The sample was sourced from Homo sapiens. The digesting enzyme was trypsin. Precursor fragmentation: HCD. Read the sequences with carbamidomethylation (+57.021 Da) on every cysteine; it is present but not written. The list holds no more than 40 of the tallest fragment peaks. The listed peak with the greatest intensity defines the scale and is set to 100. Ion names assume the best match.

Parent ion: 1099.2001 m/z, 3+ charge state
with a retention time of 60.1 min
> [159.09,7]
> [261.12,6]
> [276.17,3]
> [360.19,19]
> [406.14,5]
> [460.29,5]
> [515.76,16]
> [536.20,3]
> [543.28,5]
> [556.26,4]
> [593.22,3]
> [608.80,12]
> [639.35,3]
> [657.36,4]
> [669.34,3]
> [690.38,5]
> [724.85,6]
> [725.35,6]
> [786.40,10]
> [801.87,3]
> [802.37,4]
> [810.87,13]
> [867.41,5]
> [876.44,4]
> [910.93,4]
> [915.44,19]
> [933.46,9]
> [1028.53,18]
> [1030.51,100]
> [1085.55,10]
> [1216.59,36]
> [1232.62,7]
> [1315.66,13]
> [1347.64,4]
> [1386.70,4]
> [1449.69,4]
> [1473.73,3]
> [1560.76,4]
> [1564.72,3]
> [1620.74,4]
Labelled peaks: 276.17: y_2 | 460.29: y_4 | 690.38: y_6 | 876.44: y_8 | 933.46: y_9 | 515.76: y_10++ | 1216.59: y_11 | 608.80: y_11++ | 1315.66: y_12 | 1386.70: y_13 | 1473.73: y_14 | 1560.76: y_15 | 1030.51: b_9 | 915.44: y_9-H2O | 556.26: internal PSLEE | 669.34: internal PSLEEL | 159.09: W immonium
Best match: (+42.01)-YGVPSLEELGFDTDGLSSAVWPGGETEALTR [strong]
Mass error: +6.6 ppm
Explained intensity: 62%
From protein: Cryptochrome-1 (CRY1, Q16526)
Protein's organism: Homo sapiens